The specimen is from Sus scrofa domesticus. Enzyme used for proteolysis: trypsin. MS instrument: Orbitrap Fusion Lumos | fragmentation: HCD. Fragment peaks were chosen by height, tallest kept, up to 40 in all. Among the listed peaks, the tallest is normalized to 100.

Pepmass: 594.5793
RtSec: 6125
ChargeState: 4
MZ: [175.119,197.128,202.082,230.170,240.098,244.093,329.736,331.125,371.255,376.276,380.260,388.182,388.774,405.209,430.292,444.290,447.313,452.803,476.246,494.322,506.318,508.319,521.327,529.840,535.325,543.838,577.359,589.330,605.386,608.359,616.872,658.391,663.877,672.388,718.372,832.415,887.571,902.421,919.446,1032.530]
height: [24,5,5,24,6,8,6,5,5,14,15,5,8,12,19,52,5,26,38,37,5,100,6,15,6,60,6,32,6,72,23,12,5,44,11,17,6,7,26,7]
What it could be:
1. (tmt)-K(tmt)ATQQAEQLSNELATER	secure
Modifications: a TMT 6/10/11-plex tag on the N-terminus and a TMT 6/10/11-plex tag on K1; Error: +1.0 ppm; Share of listed intensity explained: 76%; Bonds covered: 14 of 16; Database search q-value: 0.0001; Precursor neutral mass: 2374.288 Da; Order not shown by the fragments: K1-A2, T15-E16
What each peak is: 175.119 is y1, 202.082 is internal-SN, 230.170 is tag ion, 244.093 is internal-NE, 329.736 is b2 2+, 331.125 is internal-SNE, 371.255 is b3-H2O 2+, 380.260 is b3 2+, 388.182 is y3-NH3, 405.209 is y3, 444.290 is b4 2+, 476.246 is y4, 508.319 is b5 2+, 535.325 is b6-NH3 2+, 543.838 is b6 2+, 589.330 is y5, 608.359 is b7 2+, 663.877 is b8-NH3 2+, 672.388 is b8 2+, 718.372 is y6, 832.415 is y7, 887.571 is b4, 902.421 is y8-NH3, 919.446 is y8, 1032.530 is y9